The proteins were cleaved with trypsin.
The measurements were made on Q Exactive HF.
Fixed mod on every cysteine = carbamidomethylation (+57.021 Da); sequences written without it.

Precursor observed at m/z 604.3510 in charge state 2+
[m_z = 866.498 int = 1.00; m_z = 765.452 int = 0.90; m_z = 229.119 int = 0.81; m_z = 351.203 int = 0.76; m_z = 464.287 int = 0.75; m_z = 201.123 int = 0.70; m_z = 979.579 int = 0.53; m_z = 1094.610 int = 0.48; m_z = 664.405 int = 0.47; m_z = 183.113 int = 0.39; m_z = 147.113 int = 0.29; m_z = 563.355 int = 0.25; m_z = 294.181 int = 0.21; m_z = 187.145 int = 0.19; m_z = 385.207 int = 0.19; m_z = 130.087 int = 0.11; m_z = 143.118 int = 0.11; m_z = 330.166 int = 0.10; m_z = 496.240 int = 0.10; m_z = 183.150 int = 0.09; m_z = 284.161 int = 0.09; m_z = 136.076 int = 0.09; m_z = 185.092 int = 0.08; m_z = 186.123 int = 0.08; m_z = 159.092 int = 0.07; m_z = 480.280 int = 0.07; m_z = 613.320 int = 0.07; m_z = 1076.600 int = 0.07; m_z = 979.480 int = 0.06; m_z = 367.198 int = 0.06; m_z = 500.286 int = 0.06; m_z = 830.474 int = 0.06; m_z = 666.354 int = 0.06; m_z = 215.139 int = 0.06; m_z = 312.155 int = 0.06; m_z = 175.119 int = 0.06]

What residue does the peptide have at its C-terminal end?
K, lysine.

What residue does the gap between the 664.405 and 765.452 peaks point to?
For a gap of 101.047, the match is threonine (T), with residue mass 101.048.

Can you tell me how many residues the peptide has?
Number of residues: 11.

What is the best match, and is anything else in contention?
1) IDLTTTVLGFK (prob. 0.99)

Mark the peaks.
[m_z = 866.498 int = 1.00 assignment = y8+; m_z = 765.452 int = 0.90 assignment = y7+; m_z = 229.119 int = 0.81 assignment = b2+; m_z = 351.203 int = 0.76 assignment = y3+; m_z = 464.287 int = 0.75 assignment = y4+; m_z = 201.123 int = 0.70 assignment = a2+; m_z = 979.579 int = 0.53 assignment = y9+; m_z = 1094.610 int = 0.48 assignment = y10+; m_z = 664.405 int = 0.47 assignment = y6+; m_z = 183.113 int = 0.39 assignment = none; m_z = 147.113 int = 0.29 assignment = y1+; m_z = 563.355 int = 0.25 assignment = y5+; m_z = 294.181 int = 0.21 assignment = y2+; m_z = 187.145 int = 0.19 assignment = LT-CO internal; m_z = 385.207 int = 0.19 assignment = none; m_z = 130.087 int = 0.11 assignment = y1-NH3+; m_z = 143.118 int = 0.11 assignment = none; m_z = 330.166 int = 0.10 assignment = DLT internal; m_z = 496.240 int = 0.10 assignment = none; m_z = 183.150 int = 0.09 assignment = none; m_z = 284.161 int = 0.09 assignment = none; m_z = 136.076 int = 0.09 assignment = none; m_z = 185.092 int = 0.08 assignment = none; m_z = 186.123 int = 0.08 assignment = none; m_z = 159.092 int = 0.07 assignment = none; m_z = 480.280 int = 0.07 assignment = none; m_z = 613.320 int = 0.07 assignment = none; m_z = 1076.600 int = 0.07 assignment = y10-H2O+; m_z = 979.480 int = 0.06 assignment = none; m_z = 367.198 int = 0.06 assignment = none; m_z = 500.286 int = 0.06 assignment = none; m_z = 830.474 int = 0.06 assignment = none; m_z = 666.354 int = 0.06 assignment = none; m_z = 215.139 int = 0.06 assignment = LT internal; m_z = 312.155 int = 0.06 assignment = DLT-H2O internal; m_z = 175.119 int = 0.06 assignment = none]

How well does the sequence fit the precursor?
Error in ppm: +1.2 (calculated m/z 604.3503).

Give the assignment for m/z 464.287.
m/z 464.287 is due to y4+, that is, the last 4 residues (LGFK), charge 1+.

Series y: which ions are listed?
y1, y2, y3, y4, y5, y6, y7, y8, y9 and y10.

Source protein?
(S)-2-hydroxy-acid oxidase (KK1_037551, A0A151RF01), residues 59 to 69.